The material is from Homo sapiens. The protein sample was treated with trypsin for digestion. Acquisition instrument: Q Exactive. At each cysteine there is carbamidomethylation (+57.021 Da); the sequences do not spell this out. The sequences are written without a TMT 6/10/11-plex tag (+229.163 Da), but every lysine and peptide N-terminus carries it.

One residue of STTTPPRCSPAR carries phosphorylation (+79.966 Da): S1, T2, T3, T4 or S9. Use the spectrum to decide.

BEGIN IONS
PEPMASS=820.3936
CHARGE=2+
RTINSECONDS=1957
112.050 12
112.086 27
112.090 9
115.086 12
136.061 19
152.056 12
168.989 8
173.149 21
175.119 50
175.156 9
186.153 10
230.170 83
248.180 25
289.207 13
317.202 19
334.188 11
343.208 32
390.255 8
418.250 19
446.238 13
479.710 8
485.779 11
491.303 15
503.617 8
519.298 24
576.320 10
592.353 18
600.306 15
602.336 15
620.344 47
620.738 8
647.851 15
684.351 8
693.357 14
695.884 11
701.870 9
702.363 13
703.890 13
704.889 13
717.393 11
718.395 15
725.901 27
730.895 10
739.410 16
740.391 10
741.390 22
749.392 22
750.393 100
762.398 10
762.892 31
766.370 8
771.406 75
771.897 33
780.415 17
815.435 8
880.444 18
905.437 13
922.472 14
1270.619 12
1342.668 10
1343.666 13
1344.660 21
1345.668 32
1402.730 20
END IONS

The modified residue is S9: STTTPPRCS(+79.97)PAR. It is S9, and not T4, that fits b7++ at 485.779, b4 at 620.344 and b5 at 717.393. The site that agrees with b7++ at 485.779, b3 at 519.298 and b4 at 620.344 is S9 and not T3. Take b2 at 418.250, b3 at 519.298 and b4 at 620.344: this evidence fits S9 and not T2.

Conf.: 0.99
Labelled peaks:
m/z 175.12: y1
m/z 343.21: y3
m/z 317.20: b1
m/z 418.25: b2
m/z 519.30: b3
m/z 620.34: b4
m/z 717.39: b5
m/z 485.78: b7++
m/z 922.47: y8-H3PO4
m/z 602.34: b4-H2O
m/z 600.31: b9-H3PO4++
m/z 684.35: b11-H3PO4++
m/z 289.21: a1
m/z 390.26: a2
m/z 491.30: a3
m/z 592.35: a4
m/z 771.41: precursor-H3PO4++
m/z 112.09: R-NH3 immonium
m/z 230.17: whole tag